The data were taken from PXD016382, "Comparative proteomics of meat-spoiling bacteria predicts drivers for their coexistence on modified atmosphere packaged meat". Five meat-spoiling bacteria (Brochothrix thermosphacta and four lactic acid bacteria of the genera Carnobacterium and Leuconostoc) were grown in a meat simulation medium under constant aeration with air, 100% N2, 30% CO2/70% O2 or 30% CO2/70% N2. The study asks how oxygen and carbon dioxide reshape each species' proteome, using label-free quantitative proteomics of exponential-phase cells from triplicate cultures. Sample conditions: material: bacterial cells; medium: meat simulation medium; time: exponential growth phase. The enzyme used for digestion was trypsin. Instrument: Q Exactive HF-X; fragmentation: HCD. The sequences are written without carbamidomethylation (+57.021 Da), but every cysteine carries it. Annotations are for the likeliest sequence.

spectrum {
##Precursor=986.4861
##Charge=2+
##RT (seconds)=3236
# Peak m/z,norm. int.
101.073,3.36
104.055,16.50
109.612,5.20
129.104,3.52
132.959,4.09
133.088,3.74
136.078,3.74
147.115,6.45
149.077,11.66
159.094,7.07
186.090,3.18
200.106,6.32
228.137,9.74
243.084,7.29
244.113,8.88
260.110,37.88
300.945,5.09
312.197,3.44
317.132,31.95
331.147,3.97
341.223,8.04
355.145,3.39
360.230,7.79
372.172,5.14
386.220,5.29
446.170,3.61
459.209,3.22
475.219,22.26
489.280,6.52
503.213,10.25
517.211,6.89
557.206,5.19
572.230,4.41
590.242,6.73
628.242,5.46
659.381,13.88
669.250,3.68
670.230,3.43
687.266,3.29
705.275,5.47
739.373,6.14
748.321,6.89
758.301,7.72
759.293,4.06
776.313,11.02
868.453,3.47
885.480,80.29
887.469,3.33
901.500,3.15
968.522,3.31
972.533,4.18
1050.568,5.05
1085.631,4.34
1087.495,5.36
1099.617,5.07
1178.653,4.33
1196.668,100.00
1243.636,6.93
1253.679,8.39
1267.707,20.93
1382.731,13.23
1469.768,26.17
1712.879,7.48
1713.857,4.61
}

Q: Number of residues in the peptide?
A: Length: 18 residues.

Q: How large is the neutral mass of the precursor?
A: Applying (m/z − 1.00728) × 2 yields 1970.958 Da.

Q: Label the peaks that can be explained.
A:
147.115 y1
360.230 y3
659.381 y6
885.480 y8
1099.617 y10
1196.668 y11
1267.707 y12
1382.731 y13
1469.768 y14
1712.879 y16
260.110 b2
317.132 b3
503.213 b4
590.242 b5
705.275 b6
776.313 b7
1087.495 b10
129.104 y1-H2O
868.453 y8-NH3
968.522 y9-H2O
1178.653 y11-H2O
243.084 b2-NH3
687.266 b6-H2O
758.301 b7-H2O
759.293 b7-NH3
475.219 a4
748.321 a7
186.090 internal QG
244.113 internal GW
312.197 internal PLT
331.147 internal GWS
372.172 internal QGW
446.170 internal GWSD
101.073 Imm-Q
104.055 Imm-M
159.094 Imm-W

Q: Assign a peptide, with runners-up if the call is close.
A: MQGWSDAPLTPEGLENVK
Match confidence: 0.90

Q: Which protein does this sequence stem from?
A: phosphoglycerate mutase (2,3-diphosphoglycerate-dependent) (CNY62_04110, A0A1D2LUP8, Brochothrix thermosphacta), residues 23 to 40 (not unique: other genes encoding it, 1).

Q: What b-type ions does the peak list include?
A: b2, b3, b4, b5, b6, b7 and b10.